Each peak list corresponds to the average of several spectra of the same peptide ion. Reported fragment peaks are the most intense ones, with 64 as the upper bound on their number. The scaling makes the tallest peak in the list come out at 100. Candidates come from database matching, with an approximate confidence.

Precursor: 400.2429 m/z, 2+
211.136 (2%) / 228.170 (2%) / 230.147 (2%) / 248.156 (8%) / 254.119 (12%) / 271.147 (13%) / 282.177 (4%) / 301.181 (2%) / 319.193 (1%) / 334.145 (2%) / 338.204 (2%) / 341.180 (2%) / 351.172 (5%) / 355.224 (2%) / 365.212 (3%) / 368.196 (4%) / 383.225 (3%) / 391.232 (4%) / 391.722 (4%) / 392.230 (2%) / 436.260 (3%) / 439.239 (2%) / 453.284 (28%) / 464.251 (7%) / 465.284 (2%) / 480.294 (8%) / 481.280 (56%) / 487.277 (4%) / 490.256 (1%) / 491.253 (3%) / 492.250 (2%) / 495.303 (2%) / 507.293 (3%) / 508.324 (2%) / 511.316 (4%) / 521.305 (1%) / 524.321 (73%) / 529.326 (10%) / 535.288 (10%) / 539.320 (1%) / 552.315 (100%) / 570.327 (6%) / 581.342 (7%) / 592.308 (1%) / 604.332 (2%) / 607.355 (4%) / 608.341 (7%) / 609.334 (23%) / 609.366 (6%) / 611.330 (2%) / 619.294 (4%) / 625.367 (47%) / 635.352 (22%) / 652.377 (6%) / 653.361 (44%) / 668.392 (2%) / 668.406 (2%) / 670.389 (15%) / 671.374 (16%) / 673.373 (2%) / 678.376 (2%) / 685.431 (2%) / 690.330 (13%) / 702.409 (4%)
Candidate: NRPLATK
ID confidence: 99%
Competing matches: -
Mods: none | Theoretical neutral mass: 798.4712 Da | Matched intensity: 73% | Bonds covered: 6 of 6 | Organism: Zea mays | Order not shown by the fragments: none
Explained peaks:
mz,ion
248.156,y2+
319.193,y3+
529.326,y5+
685.431,y6+
271.147,b2+
368.196,b3+
481.280,b4+
552.315,b5+
653.361,b6+
230.147,y2-H2O+
301.181,y3-H2O+
511.316,y5-H2O+
668.406,y6-NH3+
254.119,b2-NH3+
351.172,b3-NH3+
464.251,b4-NH3+
535.288,b5-NH3+
635.352,b6-H2O+
453.284,a4+
524.321,a5+
625.367,a6+
391.232,precursor-H2O++
391.722,precursor-NH3++
282.177,PLA internal
383.225,PLAT internal
392.230,precursor-NH3++ iso1

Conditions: The biological material was derived from Zea mays. Peptide fragmentation: CID.